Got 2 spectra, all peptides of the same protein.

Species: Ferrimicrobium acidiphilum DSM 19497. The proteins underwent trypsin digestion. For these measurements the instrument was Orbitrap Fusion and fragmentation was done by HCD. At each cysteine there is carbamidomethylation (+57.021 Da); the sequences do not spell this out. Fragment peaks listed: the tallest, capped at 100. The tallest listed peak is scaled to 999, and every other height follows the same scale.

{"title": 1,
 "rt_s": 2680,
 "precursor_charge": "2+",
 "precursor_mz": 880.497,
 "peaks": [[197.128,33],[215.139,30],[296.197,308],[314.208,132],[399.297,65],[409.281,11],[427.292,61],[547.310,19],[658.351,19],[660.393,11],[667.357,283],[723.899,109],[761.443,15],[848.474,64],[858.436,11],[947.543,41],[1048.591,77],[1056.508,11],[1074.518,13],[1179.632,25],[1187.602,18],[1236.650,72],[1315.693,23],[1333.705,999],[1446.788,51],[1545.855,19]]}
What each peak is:
* 547.310 = y5
* 660.393 = y6 +I
* 761.443 = y7 +T
* 848.474 = y8 +S
* 947.543 = y9 +V
* 1048.591 = y10 +T
* 1179.632 = y11 +M
* 1236.650 = y12 +G
* 1333.705 = y13 +P
* 667.357 = y13^2
* 1446.788 = y14 +L
* 723.899 = y14^2
* 1545.855 = y15 +V
* 215.139 = b2 +LT
* 314.208 = b3 +V
* 427.292 = b4 +L
* 1315.693 = y13-H2O
* 658.351 = y13-H2O^2
* 197.128 = b2-H2O
* 296.197 = b3-H2O
* 409.281 = b4-H2O
* 399.297 = a4
Candidate sequences:
1) LTVLPGMTVSTIASELK (99%)

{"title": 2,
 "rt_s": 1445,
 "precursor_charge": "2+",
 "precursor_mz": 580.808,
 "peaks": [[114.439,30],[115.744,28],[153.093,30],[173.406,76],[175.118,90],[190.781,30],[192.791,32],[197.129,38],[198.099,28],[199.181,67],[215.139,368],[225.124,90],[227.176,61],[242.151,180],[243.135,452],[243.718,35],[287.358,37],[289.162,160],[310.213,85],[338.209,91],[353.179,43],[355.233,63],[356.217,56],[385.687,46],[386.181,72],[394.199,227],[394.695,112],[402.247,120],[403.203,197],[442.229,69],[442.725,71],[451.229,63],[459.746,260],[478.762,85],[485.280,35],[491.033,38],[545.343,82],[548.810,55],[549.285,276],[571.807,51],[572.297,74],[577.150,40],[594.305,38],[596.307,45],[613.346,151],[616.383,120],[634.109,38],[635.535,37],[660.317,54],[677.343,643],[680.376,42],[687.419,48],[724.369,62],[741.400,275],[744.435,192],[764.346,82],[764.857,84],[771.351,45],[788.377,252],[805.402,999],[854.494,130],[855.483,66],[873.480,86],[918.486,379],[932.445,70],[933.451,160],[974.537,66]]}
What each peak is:
* 175.118 = y1 +R
* 289.162 = y2 +N
* 402.247 = y3 +L
* 549.285 = y4 +M[Oxidation]
* 677.343 = y5 +Q
* 805.402 = y6 +Q
* 403.203 = y6^2
* 918.486 = y7 +I
* 459.746 = y7^2
* 243.135 = b2 +EL
* 356.217 = b3 +I
* 485.280 = y4-CH4SO
* 613.346 = y5-CH4SO
* 660.317 = y5-NH3
* 741.400 = y6-CH4SO
* 788.377 = y6-NH3
* 394.695 = y6-NH3^2
* 451.229 = y7-NH3^2
* 225.124 = b2-H2O
* 338.209 = b3-H2O
* 215.139 = a2
* 548.810 = precursor-CH4SO^2
* 571.807 = precursor-H2O^2
* 572.297 = precursor-NH3^2
* 199.181 = int. LI-CO
* 227.176 = int. LI
* 242.151 = int. IQ
* 355.233 = int. LIQ
Candidate sequences:
1) ELIQQM[Oxidation]LNR (99%)

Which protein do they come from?
Endolytic murein transglycosylase (mltG, A0A0D8FXI7).

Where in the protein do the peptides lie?
LTVLPGMTVSTIASELK (109-125), ELIQQMLNR (177-185).

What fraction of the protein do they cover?
Coverage 8% (26/334 residues).